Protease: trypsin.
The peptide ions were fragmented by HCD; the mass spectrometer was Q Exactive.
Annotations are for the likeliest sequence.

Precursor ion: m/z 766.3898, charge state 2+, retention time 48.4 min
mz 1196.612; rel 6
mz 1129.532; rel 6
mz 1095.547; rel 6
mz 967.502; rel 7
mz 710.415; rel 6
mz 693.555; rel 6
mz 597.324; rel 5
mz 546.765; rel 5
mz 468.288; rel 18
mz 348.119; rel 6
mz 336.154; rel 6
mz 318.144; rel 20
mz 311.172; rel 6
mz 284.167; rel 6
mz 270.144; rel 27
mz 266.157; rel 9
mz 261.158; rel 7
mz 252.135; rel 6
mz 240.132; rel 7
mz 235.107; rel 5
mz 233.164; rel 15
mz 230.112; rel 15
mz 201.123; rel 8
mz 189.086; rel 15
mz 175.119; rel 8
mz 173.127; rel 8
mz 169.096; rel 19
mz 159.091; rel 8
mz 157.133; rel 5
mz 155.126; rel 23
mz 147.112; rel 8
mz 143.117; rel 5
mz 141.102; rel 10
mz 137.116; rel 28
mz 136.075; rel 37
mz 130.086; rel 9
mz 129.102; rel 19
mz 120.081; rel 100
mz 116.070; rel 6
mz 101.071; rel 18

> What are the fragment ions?
155.13: y1 +K(+8) | 284.17: y2 +E | 468.29: y4 +AL | 597.32: y5 +E | 710.42: y6 +I | 967.50: y8 +EQ | 1196.61: y10 +TQ | 189.09: b2 +TS | 336.15: b3 +F | 137.12: y1-H2O | 266.16: y2-H2O | 318.14: b3-H2O | 230.11: int. TQ | 235.11: int. SF | 101.07: imm(Q) | 120.08: imm(F)

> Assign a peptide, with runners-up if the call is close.
TSFTQEQIEALEK(+8) (99%)

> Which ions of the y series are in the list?
y1, y2, y4, y5, y6, y8 and y10.